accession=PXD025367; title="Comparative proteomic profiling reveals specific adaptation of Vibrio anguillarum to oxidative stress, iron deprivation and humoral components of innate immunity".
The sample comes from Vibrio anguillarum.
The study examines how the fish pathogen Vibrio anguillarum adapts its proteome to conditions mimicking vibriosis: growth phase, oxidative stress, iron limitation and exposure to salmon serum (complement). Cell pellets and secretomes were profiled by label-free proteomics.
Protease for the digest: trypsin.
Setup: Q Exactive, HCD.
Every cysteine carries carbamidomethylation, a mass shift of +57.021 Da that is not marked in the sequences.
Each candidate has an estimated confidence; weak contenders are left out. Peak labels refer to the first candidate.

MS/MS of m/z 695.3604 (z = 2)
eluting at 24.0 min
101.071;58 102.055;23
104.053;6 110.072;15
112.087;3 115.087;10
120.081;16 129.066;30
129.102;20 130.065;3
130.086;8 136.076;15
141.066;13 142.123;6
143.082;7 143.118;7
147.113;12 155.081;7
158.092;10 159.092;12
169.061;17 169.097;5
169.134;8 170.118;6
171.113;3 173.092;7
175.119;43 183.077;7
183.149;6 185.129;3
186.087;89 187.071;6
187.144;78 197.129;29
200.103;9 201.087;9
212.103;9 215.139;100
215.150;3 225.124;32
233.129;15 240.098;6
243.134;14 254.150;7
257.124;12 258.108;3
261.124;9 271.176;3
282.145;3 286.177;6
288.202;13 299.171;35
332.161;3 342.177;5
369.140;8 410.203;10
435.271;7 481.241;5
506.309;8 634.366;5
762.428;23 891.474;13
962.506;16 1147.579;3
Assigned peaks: 175.119 -> y1, 288.202 -> y2, 435.271 -> y3, 506.309 -> y4, 634.366 -> y5, 762.428 -> y7, 891.474 -> y8, 962.506 -> y9, 1147.579 -> y11, 243.134 -> b2, 158.092 -> y1-17, 271.176 -> y2-17, 225.124 -> b2-18, 282.145 -> b3-18, 410.203 -> b4-18, 481.241 -> b5-18, 102.055 -> a1, 215.139 -> a2, 240.098 -> AEG-18 internal, 257.124 -> GQA internal, 258.108 -> AEG internal, 299.171 -> LGQ internal, 101.071 -> imm Q, 112.087 -> imm R-17, 120.081 -> imm F
First choice: ELGQAEGAQAFLR [near certain, 99%]
Modified residues: none | Calculated monoisotopic mass: 1388.7048 Da | Error: +1.0 ppm | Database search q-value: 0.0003 | Precursor neutral mass: 1388.706 Da | Residues whose order the peaks leave open: E1-L2, G3-Q4, G7-A8